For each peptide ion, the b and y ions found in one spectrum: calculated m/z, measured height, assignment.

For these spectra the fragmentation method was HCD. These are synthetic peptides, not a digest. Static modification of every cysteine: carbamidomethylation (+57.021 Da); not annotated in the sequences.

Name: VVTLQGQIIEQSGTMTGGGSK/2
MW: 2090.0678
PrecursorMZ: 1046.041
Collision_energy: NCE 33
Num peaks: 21
147.113 19 y1
199.144 38 b2
300.192 56 b3
348.188 100 y4
405.209 35 y5
413.276 10 b4
506.257 41 y6
598.356 7 b6
637.297 18 y7
726.414 12 b7
738.345 10 y8
795.367 39 y9
839.499 7 b8
882.399 56 y10
1010.457 20 y11
1139.500 53 y12
1252.584 83 y13
1365.668 27 y14
1493.726 9 y15
1550.748 42 y16
1678.807 15 y17

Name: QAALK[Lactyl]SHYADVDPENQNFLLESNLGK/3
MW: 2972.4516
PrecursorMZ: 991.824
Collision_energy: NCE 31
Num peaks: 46
136.074 35 immonium Y
147.113 18 y1
159.113 1 y3++
200.103 49 b2
204.134 75 y2
271.140 46 b3
317.218 45 y3
336.190 2 b6++
384.224 21 b4
431.261 40 y4
437.256 1 y8++
518.293 87 y5
521.769 4 b9++
579.283 8 b10++
584.340 13 b5
628.817 2 b11++
647.336 71 y6
671.372 7 b6
686.331 33 b12++
734.857 4 b13++
760.420 100 y7
799.378 8 b14++
801.910 40 y14++
859.423 7 y15++
873.504 71 y8
920.429 6 b16++
971.495 15 b8
1020.572 54 y9
1042.532 22 b9
1050.985 4 b18++
1083.521 9 y19++
1134.615 49 y10
1157.559 20 b10
1256.627 39 b11
1262.674 11 y11
1295.625 12 y22++
1329.128 2 b23++
1352.167 2 y23++
1371.654 55 b12
1376.717 31 y12
1468.707 6 b13
1505.759 4 y13
1597.749 6 b14
1602.812 13 y14
1717.839 3 y15
1816.908 1 y16

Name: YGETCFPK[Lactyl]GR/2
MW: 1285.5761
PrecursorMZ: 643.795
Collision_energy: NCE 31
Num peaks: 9
175.119 62 y1
221.092 74 b2
232.140 20 y2
338.692 4 y5++
350.135 26 b3
451.182 3 b4
529.309 100 y4
676.378 39 y5
1123.520 4 y9

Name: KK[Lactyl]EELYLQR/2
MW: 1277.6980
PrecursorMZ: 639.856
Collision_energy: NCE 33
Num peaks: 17
175.119 23 y1
303.178 8 y2
329.218 18 b2
411.229 2 y6++
416.262 9 y3
458.261 5 b3
575.809 3 y8++
579.325 19 y4
587.304 2 b4
692.409 21 y5
700.388 4 b5
821.452 33 y6
863.451 4 b6
950.494 100 y7
976.535 3 b7
1104.594 1 b8
1150.610 91 y8

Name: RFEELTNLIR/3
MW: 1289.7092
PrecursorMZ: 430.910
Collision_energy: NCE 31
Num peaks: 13
175.119 69 y1
201.147 2 y3++
288.203 30 y2
304.177 11 b2
308.692 1 y5++
388.701 5 b6++
401.287 23 y3
433.219 23 b3
515.330 59 y4
562.262 100 b4
616.378 38 y5
675.346 27 b5
890.437 3 b7

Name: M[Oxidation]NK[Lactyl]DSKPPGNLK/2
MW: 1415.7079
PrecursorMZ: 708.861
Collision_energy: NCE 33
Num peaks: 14
147.113 18 y1
262.086 12 b2
462.202 22 b3
528.314 16 y5
577.229 8 b4
578.322 7 y10++
625.367 100 y6
635.344 8 y11++
664.261 5 b5
753.462 8 y7
840.494 18 y8
955.521 27 y9
1155.637 9 y10
1270.610 5 b11

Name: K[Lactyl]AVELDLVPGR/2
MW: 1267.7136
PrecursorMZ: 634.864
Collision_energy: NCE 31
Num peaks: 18
175.119 12 y1
232.140 5 y2
271.176 1 y5++
272.160 71 b2
329.193 100 y3
371.229 71 b3
428.262 14 y4
500.271 14 b4
541.346 31 y5
613.356 3 b5
656.373 42 y6
728.383 7 b6
769.457 45 y7
841.467 4 b7
898.499 60 y8
940.535 1 b8
997.568 65 y9
1068.605 20 y10

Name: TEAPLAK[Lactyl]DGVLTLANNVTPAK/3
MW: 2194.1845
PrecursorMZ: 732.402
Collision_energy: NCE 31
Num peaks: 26
147.113 73 y1
218.150 10 y2
231.098 73 b2
302.135 35 b3
315.203 100 y3
416.250 53 y4
512.271 6 b5
515.319 12 y5
527.774 1 b10++
583.309 19 b6
629.362 14 y6
634.840 5 b12++
649.377 6 y13++
743.405 56 y7
783.425 9 b7
814.442 75 y8
898.452 8 b8
927.526 25 y9
947.536 13 y18++
955.473 15 b9
1028.573 43 y10
1054.542 11 b10
1141.658 14 y11
1167.626 3 b11
1268.673 10 b12
1412.774 1 y14

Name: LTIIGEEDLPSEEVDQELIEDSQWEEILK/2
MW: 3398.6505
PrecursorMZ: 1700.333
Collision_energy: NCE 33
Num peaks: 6
328.223 54 b3
502.324 41 y4
817.445 52 y6
871.441 79 b8
1147.563 62 y9
1276.606 100 y10

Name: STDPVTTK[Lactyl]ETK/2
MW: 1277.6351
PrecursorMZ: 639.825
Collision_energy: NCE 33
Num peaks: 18
147.113 8 y1
189.087 15 b2
248.160 10 y2
304.114 10 b3
377.203 5 y3
401.167 5 b4
439.745 1 y7++
488.271 46 y8++
500.235 1 b5
545.785 3 y9++
577.319 14 y4
601.283 1 b6
678.367 26 y5
702.330 1 b7
779.415 100 y6
878.483 32 y7
975.536 95 y8
1090.563 30 y9

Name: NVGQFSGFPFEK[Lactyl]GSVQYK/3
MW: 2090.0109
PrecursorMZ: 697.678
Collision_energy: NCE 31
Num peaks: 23
136.074 44 immonium Y
147.113 100 y1
214.119 19 b2
271.140 3 b3
310.176 19 y2
399.199 5 b4
438.235 15 y3
441.240 9 y7++
537.303 10 y4
546.267 1 b5
624.335 19 y5
627.822 26 y10++
681.357 46 y6
690.321 8 b7
701.356 6 y11++
773.383 3 y13++
837.389 27 b8
881.473 17 y7
939.457 6 y16++
972.960 1 b17++
1010.515 5 y8
1157.584 5 y9
1254.636 19 y10

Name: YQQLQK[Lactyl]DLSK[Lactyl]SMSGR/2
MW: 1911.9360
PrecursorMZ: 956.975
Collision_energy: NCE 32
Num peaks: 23
175.119 80 y1
232.140 28 y2
292.129 100 b2
319.172 16 y3
420.188 67 b3
450.213 23 y4
533.272 37 b4
537.245 82 y5
545.282 11 b8++
688.856 10 b10++
747.385 3 y12++
797.893 17 b12++
824.393 49 y7
861.446 4 b6
937.477 33 y8
1052.504 90 y9
1089.557 2 b8
1252.620 97 y10
1376.706 8 b10
1380.679 63 y11
1493.763 38 y12
1621.821 48 y13
1749.880 4 y14

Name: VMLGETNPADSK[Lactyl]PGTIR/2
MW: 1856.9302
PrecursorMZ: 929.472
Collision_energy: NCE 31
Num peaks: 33
175.119 37 y1
231.116 49 b2
288.203 8 y2
344.200 5 b3
389.251 4 y3
401.222 10 b4
446.272 8 y4
473.254 3 y8++
530.264 12 b5
543.325 65 y5
557.299 29 y10++
614.320 5 y11++
631.312 4 b6
706.840 3 b13++
743.441 11 y6
745.355 8 b7
757.876 1 y14++
830.473 56 y7
842.408 2 b8
842.417 2 b16++
879.938 1 y16++
945.500 56 y8
1016.537 16 y9
1028.472 1 b10
1113.590 100 y10
1115.504 1 b11
1227.633 26 y11
1315.620 3 b12
1328.680 22 y12
1457.723 7 y13
1514.745 10 y14
1570.742 1 b15
1627.829 3 y15